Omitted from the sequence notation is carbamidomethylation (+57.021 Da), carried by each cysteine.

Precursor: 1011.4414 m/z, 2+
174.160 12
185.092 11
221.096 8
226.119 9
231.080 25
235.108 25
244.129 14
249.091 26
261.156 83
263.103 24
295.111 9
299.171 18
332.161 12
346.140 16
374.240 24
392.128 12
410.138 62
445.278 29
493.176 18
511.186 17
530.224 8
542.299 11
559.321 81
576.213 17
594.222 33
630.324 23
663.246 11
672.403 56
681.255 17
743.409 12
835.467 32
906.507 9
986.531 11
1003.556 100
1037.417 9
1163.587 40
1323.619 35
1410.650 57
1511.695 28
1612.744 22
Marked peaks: 261.156 is y2 | 374.240 is y3 | 445.278 is y4 | 559.321 is y5 | 672.403 is y6 | 835.467 is y7 | 906.507 is y8 | 1003.556 is y9 | 1163.587 is y10 | 1323.619 is y11 | 1410.650 is y12 | 1511.695 is y13 | 1612.744 is y14 | 263.103 is b2 | 410.138 is b3 | 511.186 is b4 | 244.129 is y2-NH3 | 986.531 is y9-NH3 | 346.140 is b3-CH4SO | 392.128 is b3-H2O | 493.176 is b4-H2O | 594.222 is b5-H2O | 681.255 is b6-H2O | 235.108 is a2 | 221.096 is int. M[Oxidation]T-CO | 231.080 is int. M[Oxidation]T-H2O | 249.091 is int. M[Oxidation]T | 295.111 is int. FM[Oxidation] | 299.171 is int. INA | 332.161 is int. PAY | 630.324 is int. PAYINA
Likeliest peptide: DFM[Oxidation]TTSCCPAYINAINK
P(correct): 0.99
Mods: oxidation on M3
Chemical formula: C85H132N22O29S3
Explained intensity: 91%
Bonds covered: 14 of 16
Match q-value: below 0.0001
Taxon: Entamoeba histolytica
Measured neutral mass: 2020.868 Da
Order taken from the database: D1-F2, N16-K17

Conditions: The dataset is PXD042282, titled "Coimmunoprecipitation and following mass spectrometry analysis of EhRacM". Sample from Entamoeba histolytica HM-1:IMSS. Experimental condition: strain: HM-1:IMSS; material: trophozoites; genotype: HA-EhRacM overexpression; treatment: DSP crosslinking; medium: BIS medium; extract: anti-HA co-immunoprecipitation eluate. Proteins were digested with trypsin. Acquired on Orbitrap Fusion Lumos.